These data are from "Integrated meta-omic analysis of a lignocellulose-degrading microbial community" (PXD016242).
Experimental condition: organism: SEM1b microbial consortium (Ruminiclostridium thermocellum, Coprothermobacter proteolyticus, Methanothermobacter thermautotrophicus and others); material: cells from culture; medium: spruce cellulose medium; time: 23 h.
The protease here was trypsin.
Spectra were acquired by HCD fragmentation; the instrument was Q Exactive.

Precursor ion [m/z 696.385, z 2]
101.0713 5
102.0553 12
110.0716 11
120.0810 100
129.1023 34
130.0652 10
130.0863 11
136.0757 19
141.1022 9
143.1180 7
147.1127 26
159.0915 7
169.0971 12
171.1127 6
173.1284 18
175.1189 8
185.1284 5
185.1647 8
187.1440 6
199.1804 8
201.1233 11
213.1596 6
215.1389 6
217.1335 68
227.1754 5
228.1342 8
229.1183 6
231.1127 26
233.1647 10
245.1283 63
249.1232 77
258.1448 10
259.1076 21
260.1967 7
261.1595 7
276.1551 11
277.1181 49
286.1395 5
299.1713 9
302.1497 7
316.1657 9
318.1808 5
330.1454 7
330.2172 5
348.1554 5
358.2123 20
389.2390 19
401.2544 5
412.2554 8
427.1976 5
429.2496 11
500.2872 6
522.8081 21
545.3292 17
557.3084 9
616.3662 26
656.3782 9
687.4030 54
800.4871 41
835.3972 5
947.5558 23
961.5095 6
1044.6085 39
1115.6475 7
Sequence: EFAPFIAAGVLEK
Match confidence: very high, 99%
Mods: none
Calculated monoisotopic mass: 1390.7497 Da
Protein match: Flavin oxidoreductase/NADH oxidase (Cst_c00410, L7VNF9)
Protein positions: 359-371
Taxon: Thermoclostridium stercorarium
Observed mass: 1390.755 Da
Annotated peaks:
mz,ion
102.0553,a1
120.0810,immonium F
129.1023,y1-H2O
130.0863,y1-NH3
141.1022,internal AP-CO
147.1127,y1
169.0971,internal AP
185.1284,internal IA
185.1647,internal VL-CO
213.1596,internal VL
217.1335,internal PF-CO
228.1342,internal AGV
233.1647,internal FI-CO
245.1283,internal PF
249.1232,a2
258.1448,y2-H2O
259.1076,b2-H2O
261.1595,internal FI
276.1551,y2
277.1181,b2
299.1713,internal AAGV
316.1657,internal FAP
330.1454,b3-H2O
348.1554,b3
358.2123,internal PFI
389.2390,y3
427.1976,b4-H2O
429.2496,internal APFI
500.2872,internal PFIAA
522.8081,y10 2+
545.3292,y5
557.3084,internal PFIAAG
616.3662,y6
687.4030,y7
800.4871,y8
947.5558,y9
1044.6085,y10
1115.6475,y11